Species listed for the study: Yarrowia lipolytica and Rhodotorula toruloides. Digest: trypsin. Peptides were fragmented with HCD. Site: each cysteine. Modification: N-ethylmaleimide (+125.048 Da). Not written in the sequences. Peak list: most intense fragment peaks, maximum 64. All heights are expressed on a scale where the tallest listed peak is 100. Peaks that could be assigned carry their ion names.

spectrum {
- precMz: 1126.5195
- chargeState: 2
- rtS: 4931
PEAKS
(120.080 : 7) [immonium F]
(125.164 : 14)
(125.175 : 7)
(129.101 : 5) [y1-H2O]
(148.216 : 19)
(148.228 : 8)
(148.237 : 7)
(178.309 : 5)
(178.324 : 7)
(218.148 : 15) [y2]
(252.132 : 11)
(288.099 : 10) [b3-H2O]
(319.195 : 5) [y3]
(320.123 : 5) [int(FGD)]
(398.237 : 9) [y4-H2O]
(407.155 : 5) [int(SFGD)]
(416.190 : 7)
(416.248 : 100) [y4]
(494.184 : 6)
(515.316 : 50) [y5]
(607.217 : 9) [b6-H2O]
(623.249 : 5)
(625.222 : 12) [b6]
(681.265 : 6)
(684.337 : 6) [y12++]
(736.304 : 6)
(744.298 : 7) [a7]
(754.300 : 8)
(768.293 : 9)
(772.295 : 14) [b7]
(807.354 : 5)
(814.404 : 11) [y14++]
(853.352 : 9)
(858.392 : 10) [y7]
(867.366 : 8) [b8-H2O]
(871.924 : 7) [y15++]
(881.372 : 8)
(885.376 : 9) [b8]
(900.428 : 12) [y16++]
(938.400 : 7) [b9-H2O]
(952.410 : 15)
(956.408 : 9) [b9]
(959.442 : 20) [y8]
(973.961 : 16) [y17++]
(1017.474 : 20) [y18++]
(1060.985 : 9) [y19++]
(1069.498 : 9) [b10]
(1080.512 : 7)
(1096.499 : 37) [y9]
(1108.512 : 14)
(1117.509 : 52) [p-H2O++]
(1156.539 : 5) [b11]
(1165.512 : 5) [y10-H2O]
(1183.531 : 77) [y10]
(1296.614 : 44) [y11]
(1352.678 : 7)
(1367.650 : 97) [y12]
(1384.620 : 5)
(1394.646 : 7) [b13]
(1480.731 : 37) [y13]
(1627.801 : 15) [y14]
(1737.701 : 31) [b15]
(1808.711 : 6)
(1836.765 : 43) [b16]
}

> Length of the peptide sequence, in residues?
20 amino acid residues.

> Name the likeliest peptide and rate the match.
MSSFGDFIALSHTCDVPTAK
Chance of being right: 0.99
Other candidates: none in contention

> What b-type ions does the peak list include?
b6, b7, b8, b9, b10, b11, b13, b15 and b16.

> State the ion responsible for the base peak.
The annotation at m/z 416.248 is y4, which stands for the last 4 residues (PTAK), charge 1+.